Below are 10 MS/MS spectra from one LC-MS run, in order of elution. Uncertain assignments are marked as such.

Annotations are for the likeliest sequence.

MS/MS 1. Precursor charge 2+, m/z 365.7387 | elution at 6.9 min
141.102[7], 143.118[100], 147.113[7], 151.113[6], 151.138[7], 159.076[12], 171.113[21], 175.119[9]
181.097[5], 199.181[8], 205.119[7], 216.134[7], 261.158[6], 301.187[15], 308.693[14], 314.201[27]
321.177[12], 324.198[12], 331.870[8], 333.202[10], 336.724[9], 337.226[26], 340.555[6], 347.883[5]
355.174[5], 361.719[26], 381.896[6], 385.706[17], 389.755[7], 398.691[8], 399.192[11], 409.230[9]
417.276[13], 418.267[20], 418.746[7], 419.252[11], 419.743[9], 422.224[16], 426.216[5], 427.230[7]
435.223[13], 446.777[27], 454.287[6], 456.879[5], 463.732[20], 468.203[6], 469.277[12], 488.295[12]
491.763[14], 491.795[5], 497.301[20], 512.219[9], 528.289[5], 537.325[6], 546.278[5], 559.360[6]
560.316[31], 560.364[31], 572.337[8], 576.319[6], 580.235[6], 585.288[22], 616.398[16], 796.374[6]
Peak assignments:
mz,ion
151.138,y1 +K[Label:2H(4)]
314.201,y2 +Y
560.364,y5 +GK[Label:2H(4)]G
171.113,b2 +LG
417.276,b5 +GK[Label:2H(4)]G
143.118,a2
Call: LGGK[Label:2H(4)]GYK[Label:2H(4)] (prob. 0.85)

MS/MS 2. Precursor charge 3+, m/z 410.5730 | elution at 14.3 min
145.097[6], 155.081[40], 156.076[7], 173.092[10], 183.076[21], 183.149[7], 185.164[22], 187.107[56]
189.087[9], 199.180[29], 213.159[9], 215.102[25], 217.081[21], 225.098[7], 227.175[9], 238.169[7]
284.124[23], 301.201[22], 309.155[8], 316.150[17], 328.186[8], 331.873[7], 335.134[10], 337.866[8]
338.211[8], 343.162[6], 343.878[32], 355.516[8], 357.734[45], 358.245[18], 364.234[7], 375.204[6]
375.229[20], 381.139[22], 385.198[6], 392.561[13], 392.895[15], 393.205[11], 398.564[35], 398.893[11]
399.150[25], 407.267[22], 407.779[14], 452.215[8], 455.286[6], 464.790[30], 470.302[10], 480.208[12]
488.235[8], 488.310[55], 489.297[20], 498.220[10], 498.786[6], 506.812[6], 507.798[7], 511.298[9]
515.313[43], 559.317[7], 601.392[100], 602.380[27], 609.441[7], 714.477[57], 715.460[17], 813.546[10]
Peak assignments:
mz,ion
238.169,y2 +SK[Label:2H(4)]
375.229,y3 +H
488.310,y4 +I
601.392,y5 +I
301.201,y5++
714.477,y6 +I
813.546,y7 +V
464.790,y8++ +D
515.313,y9++ +T
343.878,y9+++
470.302,y4-H2O
183.076,b2-H2O
284.124,b3-H2O
399.150,b4-H2O
498.220,b5-H2O
173.092,a2
316.150,internal-TDV
328.186,internal-DVI
364.234,internal-IIH
Call: EATDVIIIHSK[Label:2H(4)] (prob. 0.99)

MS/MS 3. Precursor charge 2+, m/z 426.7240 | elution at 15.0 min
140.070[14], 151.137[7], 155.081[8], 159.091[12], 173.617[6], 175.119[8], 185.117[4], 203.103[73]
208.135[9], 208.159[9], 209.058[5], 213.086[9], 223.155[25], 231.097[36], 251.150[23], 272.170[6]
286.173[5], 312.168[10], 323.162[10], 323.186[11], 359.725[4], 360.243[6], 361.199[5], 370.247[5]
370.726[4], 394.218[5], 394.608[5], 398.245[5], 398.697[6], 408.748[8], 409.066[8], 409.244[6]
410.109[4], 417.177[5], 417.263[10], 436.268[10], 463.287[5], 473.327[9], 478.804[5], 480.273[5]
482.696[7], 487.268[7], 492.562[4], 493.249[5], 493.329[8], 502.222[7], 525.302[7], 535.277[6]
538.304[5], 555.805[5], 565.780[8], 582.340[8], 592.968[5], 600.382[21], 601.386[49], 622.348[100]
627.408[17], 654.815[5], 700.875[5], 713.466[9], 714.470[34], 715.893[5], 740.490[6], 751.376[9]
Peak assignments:
mz,ion
151.137,y1 +K[Label:2H(4)]
208.159,y2 +G
323.186,y3 +D
436.268,y4 +L
622.348,y5 +W
231.097,b2 +TE
417.177,b3 +W
213.086,b2-H2O
203.103,a2
159.091,imm W
Call: TEWLDGK[Label:2H(4)] (prob. 0.98)

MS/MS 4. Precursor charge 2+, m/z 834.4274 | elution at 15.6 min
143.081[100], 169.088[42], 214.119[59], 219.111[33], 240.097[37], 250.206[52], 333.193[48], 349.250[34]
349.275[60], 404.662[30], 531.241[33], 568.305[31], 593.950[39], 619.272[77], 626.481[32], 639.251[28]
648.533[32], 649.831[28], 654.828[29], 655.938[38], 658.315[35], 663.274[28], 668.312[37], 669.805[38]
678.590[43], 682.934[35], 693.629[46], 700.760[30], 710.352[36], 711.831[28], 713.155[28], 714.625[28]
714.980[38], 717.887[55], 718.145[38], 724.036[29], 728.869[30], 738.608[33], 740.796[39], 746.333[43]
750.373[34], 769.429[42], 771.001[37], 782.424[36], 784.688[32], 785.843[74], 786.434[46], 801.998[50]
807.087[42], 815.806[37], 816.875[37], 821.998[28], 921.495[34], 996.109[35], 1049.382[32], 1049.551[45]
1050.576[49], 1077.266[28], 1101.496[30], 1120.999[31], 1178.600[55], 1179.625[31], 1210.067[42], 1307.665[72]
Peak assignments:
mz,ion
250.206,y2 +VK[Label:2H(4)]
349.275,y3 +V
1307.665,y11
143.081,b2 +AA
214.119,b3 +A
619.272,b6 +FEE
Call: AAAFEEQENETVVVK[Label:2H(4)] (prob. 0.99)

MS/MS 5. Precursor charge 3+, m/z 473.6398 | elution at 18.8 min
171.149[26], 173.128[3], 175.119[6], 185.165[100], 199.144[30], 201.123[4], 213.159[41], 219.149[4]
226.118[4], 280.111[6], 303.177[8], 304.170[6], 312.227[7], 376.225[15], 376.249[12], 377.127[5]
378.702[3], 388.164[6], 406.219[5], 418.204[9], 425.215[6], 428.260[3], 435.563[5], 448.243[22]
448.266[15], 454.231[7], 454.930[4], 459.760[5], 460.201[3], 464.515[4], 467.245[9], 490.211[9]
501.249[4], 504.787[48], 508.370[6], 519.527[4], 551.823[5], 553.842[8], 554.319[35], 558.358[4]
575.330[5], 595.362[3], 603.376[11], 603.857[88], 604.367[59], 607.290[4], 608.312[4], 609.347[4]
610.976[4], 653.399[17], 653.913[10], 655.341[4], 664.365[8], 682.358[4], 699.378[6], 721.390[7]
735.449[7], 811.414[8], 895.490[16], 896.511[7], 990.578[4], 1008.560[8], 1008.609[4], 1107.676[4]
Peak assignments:
mz,ion
376.249,y3 +PQK[Label:2H(4)]
508.370,y4 +K[Label:2H(4)]
448.266,y7++ +C[Carbamidomethyl]NL
1008.609,y8 +L
1107.676,y9 +V
213.159,b2 +LV
312.227,b3 +V
595.362,y10-NH3++
185.165,a2
388.164,internal-LC[Carbamidomethyl]N
501.249,internal-LC[Carbamidomethyl]NL
Call: LVVVLC[Carbamidomethyl]NLK[Label:2H(4)]PQK[Label:2H(4)] (prob. 0.65)

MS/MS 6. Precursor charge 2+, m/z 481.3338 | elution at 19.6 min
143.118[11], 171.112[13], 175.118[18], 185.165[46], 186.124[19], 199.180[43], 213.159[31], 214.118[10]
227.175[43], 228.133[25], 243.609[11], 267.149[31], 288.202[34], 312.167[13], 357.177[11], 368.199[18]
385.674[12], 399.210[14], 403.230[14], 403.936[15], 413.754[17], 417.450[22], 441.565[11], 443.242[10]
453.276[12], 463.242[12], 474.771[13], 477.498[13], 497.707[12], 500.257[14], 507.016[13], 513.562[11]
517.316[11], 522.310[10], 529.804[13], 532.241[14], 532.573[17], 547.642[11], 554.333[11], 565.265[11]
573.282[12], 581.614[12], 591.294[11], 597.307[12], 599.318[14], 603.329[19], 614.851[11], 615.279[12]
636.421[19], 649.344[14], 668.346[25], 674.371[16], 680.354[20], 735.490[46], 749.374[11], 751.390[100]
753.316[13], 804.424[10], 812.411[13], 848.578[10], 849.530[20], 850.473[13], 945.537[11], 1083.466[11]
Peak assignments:
mz,ion
636.421,y6
735.490,y7 +V
848.578,y8 +L
227.175,b2 +LL
199.180,a2
Call: LLVITVATK[Label:2H(4)] (prob. 0.30); or LLVLTVATK[Label:2H(4)] (prob. 0.30)

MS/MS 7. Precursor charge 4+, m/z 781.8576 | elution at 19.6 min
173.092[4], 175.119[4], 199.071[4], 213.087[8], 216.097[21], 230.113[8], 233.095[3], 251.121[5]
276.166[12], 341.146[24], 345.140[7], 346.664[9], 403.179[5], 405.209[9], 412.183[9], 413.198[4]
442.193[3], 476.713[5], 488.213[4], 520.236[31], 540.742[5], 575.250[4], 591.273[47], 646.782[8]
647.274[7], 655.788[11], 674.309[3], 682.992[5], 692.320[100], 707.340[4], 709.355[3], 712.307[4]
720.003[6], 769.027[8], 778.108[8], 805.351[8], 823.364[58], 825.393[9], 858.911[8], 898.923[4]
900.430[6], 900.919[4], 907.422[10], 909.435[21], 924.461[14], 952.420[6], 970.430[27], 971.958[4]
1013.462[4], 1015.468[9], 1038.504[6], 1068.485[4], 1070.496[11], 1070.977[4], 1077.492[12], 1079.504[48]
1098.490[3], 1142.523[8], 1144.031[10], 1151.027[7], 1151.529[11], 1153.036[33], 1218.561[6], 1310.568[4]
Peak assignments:
mz,ion
175.119,y1 +R
276.166,y2 +T
405.209,y3 +E
520.236,y4 +D
591.273,y5 +A
692.320,y6 +T
346.664,y6++
823.364,y7 +M
412.183,y7++
970.430,y8 +F
1098.490,y9 +Q
1310.568,y11 +PD
655.788,y11++
216.097,b2 +SQ
345.140,b3 +E
575.250,b5 +MV
712.307,b6 +H
825.393,b7 +L
413.198,b7++
924.461,b8 +V
1038.504,b9 +N
907.422,b15++
1013.462,b17++ +PD
1077.492,b18++ +Q
1151.027,b19++ +F
674.309,y6-H2O
805.351,y7-H2O
403.179,y7-H2O++
952.420,y8-H2O
476.713,y8-H2O++
540.742,y9-H2O++
646.782,y11-H2O++
647.274,y11-NH3++
199.071,b2-NH3
1068.485,b18-H2O++
173.092,internal-TA
213.087,internal-PD
233.095,internal-MT
341.146,internal-PDQ
442.193,internal-TPDQ
488.213,internal-PDQF
1151.529,b19++ M+1
Call: SQEMVHLVNK[GG]ESSETPDQFMTADETR with an M+1 precursor (prob. 0.99)

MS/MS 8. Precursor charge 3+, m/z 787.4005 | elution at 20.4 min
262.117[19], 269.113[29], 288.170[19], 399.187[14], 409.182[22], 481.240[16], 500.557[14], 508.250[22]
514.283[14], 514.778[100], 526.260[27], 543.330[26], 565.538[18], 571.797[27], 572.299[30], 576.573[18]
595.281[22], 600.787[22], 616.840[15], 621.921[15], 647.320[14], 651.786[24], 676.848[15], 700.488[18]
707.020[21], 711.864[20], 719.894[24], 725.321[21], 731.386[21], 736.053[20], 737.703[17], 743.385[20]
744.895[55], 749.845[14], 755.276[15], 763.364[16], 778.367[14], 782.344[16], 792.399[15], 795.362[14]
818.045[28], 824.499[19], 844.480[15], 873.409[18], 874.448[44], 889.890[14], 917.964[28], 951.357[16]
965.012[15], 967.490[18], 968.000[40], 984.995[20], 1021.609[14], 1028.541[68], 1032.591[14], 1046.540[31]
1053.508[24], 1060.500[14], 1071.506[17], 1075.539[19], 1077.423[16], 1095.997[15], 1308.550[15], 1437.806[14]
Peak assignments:
mz,ion
844.480,y8
874.448,y16++
917.964,y17++ +S
967.490,y18++ +V
1046.540,y20++ +SA
526.260,b7
873.409,b10 +SPY
1071.506,b12 +PT
409.182,b6-H2O
508.250,b7-H2O
595.281,b8-H2O
968.000,y18++ M+1
Call: GGPGSAVSPYPTFNPSSDVAALHK[Label:2H(4)] (prob. 0.90)

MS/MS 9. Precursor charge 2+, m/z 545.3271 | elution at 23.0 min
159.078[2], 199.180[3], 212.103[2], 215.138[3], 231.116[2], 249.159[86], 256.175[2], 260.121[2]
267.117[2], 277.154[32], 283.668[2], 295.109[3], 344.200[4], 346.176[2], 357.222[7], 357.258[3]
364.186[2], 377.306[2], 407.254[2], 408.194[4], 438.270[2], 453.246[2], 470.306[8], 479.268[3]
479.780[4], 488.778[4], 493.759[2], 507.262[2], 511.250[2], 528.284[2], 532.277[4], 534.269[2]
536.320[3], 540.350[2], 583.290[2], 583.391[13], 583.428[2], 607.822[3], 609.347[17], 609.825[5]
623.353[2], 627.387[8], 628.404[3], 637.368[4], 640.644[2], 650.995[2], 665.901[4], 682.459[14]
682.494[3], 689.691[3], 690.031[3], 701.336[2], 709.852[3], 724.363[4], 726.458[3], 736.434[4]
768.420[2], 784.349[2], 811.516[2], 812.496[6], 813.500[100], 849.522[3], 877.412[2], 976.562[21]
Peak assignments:
mz,ion
377.306,y3 +LLK[Label:2H(4)]
813.500,y7
407.254,y7++
976.562,y8 +Y
277.154,b2 +LY
364.186,b3 +S
479.780,y8-H2O++
346.176,b3-H2O
532.277,b5-H2O
249.159,a2
536.320,precursor-H2O++
Call: LYSVSYLLK[Label:2H(4)] (prob. 0.80)

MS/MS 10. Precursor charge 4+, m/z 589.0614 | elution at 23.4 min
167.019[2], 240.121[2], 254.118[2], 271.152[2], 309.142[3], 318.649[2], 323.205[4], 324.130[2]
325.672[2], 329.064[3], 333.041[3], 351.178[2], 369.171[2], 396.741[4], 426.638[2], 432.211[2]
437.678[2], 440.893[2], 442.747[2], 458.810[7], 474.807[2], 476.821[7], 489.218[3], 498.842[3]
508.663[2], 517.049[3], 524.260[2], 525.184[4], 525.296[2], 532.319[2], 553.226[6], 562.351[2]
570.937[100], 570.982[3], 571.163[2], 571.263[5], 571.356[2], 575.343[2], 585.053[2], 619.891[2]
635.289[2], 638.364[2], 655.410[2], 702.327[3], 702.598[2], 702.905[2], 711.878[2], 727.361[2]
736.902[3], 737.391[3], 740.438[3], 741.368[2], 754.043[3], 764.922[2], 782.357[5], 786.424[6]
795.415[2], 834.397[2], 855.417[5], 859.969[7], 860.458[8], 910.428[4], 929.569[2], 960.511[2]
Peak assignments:
mz,ion
532.319,y4
323.205,y5++ +L
396.741,y6++ +F
575.343,y9++ +PFL
736.902,y12++ +ADH
859.969,y14++ +FV
254.118,b6++
635.289,b7 +Q
782.357,b8 +F
489.218,b6-H2O
309.142,b7-H2O++
432.211,b9-H2O++
Call: TGHGGPQFVADHPFLFLIMHK[Label:2H(4)] (prob. 0.90)

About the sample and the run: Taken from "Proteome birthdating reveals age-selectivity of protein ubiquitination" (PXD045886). This one is from Homo sapiens. The study develops proteome birthdating, which barcodes proteins by their time of synthesis with NeuCode isotopic lysine labels, to measure turnover and the age distribution of ubiquitinated proteins in human cells. These two runs are vehicle (DMSO) treated replicates. Sample conditions: treatment: vehicle (DMSO). Cleaved with trypsin. Instrument used: Orbitrap Fusion Lumos. Fragmentation used: HCD.